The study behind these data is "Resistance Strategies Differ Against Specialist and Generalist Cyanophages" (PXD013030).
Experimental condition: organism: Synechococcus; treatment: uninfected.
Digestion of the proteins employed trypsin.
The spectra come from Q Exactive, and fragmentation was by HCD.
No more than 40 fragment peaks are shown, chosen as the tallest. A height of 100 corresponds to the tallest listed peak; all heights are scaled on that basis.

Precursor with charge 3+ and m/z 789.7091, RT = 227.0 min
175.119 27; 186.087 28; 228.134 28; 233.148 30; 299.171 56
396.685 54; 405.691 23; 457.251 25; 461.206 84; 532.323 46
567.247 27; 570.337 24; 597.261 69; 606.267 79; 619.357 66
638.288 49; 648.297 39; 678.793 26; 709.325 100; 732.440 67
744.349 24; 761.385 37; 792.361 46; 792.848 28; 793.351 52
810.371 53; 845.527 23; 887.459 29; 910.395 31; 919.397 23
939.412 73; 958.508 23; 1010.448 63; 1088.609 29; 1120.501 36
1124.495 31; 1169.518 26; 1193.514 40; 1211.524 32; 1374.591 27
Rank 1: HGLSGDAATEANSYIDYAINALT (confidence 99%)
Modifications: none
Formula: C102H155N27O38
Monoisotopic mass: 2366.1026 Da
Error: +1.2 ppm
Intensity explained: 67%
Backbone bonds with an ion: 10 of 22
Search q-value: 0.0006
Measured neutral mass: 2366.105 Da
Order not shown by the fragments: H1-D6, I15-A21, L22-T23
Marked peaks:
186.087  int AN
228.134  int IN
233.148  y2
299.171  int AIN
396.685  b9-18^2+
405.691  b9^2+
461.206  b10-18^2+
567.247  b6
597.261  b13-18^2+
606.267  b13^2+
638.288  b7
678.793  b14-18^2+
709.325  b8
792.361  b9-18
792.848  b16-18^2+
793.351  b16-18^2+ iso1
810.371  b9
910.395  b18-17^2+
939.412  b10
1010.448  b11
1124.495  b12
1193.514  b13-18
1211.524  b13
1374.591  b14